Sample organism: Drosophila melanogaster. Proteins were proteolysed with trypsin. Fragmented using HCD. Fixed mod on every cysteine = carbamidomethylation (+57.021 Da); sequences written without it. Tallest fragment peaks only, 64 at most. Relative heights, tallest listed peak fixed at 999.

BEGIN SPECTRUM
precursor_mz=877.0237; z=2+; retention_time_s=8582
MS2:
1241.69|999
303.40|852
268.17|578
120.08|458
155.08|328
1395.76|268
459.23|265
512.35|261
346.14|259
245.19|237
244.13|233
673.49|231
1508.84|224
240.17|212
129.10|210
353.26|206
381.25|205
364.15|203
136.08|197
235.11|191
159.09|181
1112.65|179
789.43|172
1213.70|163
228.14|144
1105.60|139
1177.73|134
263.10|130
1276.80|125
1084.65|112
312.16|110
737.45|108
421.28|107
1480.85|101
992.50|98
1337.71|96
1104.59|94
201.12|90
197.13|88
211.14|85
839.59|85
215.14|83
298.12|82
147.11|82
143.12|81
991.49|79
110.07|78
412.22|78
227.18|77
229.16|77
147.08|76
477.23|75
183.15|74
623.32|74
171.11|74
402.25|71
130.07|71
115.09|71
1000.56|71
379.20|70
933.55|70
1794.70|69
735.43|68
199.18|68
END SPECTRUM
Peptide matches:
1) DFTLVGRPILEPGLIL (high, 99%)
Elemental formula: C83H137N19O22; Share of listed intensity explained: 51%; Neutral mass: 1752.033 Da; Peptide ends: one end was not made by the enzyme; Order not fixed by the main ion series: D1-F2, G6-R7, P8-L10, P12-G13
Annotation: 120.08 = Imm-F; 227.18 = y2-H2O; 235.11 = a2; 245.19 = y2; 263.10 = b2; 268.17 = int(PGL); 346.14 = b3-H2O; 364.15 = b3; 381.25 = int(PGLI); 459.23 = b4-H2O; 477.23 = b4; 512.35 = y5; 737.45 = y14-NH3 2+; 789.43 = b7; 1084.65 = a10; 1112.65 = b10; 1177.73 = y11; 1213.70 = a11; 1241.69 = b11; 1276.80 = y12; 1395.76 = b13; 1480.85 = a14; 1508.84 = b14